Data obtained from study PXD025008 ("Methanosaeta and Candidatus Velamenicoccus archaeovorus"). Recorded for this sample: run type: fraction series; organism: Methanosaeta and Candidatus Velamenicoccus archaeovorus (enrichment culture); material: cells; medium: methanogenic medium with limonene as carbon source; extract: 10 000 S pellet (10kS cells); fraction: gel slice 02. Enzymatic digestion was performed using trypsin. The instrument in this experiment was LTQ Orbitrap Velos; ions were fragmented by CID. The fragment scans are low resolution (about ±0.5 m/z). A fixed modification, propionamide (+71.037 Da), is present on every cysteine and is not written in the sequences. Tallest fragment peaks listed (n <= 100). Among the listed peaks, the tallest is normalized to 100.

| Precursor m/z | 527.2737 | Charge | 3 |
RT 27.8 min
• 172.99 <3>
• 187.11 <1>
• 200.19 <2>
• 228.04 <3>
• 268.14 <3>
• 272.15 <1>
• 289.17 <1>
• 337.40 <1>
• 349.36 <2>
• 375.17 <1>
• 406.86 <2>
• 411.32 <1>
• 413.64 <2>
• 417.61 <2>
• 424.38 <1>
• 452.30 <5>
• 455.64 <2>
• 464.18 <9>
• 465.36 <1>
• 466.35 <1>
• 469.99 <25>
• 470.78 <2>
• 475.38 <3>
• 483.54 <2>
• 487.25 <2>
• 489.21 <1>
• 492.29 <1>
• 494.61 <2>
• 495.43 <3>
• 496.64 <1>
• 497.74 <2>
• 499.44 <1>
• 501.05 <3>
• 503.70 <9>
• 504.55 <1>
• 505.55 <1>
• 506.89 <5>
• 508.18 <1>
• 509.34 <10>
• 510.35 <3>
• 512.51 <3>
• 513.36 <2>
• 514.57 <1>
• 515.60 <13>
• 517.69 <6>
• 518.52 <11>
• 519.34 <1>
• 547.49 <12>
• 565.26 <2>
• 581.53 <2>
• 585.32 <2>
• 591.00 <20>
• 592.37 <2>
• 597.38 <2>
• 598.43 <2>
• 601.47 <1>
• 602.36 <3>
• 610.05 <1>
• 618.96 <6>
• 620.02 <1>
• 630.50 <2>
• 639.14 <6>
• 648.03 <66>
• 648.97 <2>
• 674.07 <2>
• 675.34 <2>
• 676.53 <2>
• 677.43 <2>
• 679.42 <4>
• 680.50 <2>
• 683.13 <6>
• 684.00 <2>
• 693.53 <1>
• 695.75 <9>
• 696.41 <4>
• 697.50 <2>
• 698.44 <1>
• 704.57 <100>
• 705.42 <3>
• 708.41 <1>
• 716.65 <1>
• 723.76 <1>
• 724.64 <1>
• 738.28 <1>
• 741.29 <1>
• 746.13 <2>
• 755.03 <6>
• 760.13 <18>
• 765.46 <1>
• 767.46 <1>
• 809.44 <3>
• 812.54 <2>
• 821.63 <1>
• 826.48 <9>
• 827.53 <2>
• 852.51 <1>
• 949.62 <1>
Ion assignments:
mz,ion
483.54,y7++
547.49,y9++ +GA
591.00,y10++ +S
648.03,y11++ +N
704.57,y12++ +I
469.99,y12+++
755.03,y13++ +T
503.70,y13+++
172.99,b2 +AT
487.25,b5 +INS
518.52,b10++
464.18,y12-H2O+++
268.14,b3-H2O
509.34,b10-H2O++
695.75,y12-H2O++ or y12-NH3++
First choice: ATINSGAYEQEIKR
How sure: 0.99
Formula: C67H110N20O24
Matched intensity: 59%
Backbone bonds with an ion: 7 of 13
Residues whose order the peaks leave open: G6-A7, Y8-Q10, E11-R14